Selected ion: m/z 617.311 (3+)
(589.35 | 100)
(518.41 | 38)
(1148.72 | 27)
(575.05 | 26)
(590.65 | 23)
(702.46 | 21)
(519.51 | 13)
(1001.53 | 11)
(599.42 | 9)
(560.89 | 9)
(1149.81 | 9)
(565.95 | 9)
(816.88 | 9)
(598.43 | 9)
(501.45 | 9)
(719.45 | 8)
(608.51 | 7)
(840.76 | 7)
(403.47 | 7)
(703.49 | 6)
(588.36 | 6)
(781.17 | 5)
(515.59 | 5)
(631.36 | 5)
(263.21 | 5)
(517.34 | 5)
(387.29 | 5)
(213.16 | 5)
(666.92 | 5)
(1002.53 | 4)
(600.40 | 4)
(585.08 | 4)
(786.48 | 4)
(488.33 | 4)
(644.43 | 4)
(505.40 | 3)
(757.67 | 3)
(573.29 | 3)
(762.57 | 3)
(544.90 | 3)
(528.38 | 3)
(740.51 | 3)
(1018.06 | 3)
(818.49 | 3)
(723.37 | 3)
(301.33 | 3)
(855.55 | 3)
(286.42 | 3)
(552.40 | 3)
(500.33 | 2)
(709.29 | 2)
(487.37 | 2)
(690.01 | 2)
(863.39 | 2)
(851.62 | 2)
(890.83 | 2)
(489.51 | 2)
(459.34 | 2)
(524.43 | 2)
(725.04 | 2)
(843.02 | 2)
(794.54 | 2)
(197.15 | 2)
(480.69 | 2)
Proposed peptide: LGDTKELEDFIADLDR
Probability correct: 0.99
Modified residues: none | Elemental formula: C80H128N20O30 | Monoisotopic mass: 1848.9105 Da | Matched intensity: 65% | Bond coverage: 12 of 15 | Protein: Regulator of cell cycle RGCC (Rgcc, Q9DBX1) | Residues: 117-132 | Observed mass: 1848.911 Da | Order taken from the database: L1-G2, E8-D9, D15-R16
Fragment matches:
286.42 → b3
387.29 → b4
403.47 → y3
500.33 → y4-H2O
501.45 → b9++ or y4-NH3
515.59 → b5
518.41 → y4
519.51 → y4 iso1
560.89 → y14+++
565.95 → b10-H2O++
575.05 → b10++
589.35 → y5
644.43 → b6
702.46 → y6
703.49 → y6 iso1
740.51 → b7-NH3
757.67 → b7
781.17 → b14++
840.76 → y14++
1001.53 → b9
1002.53 → b9 iso1
1148.72 → b10
1149.81 → b10 iso1

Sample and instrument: Sample origin: Mus musculus. Cleavage enzyme: trypsin. For these measurements the instrument was LTQ Orbitrap Elite and fragmentation was done by CID. Expect fragment mass errors of up to 0.5 m/z.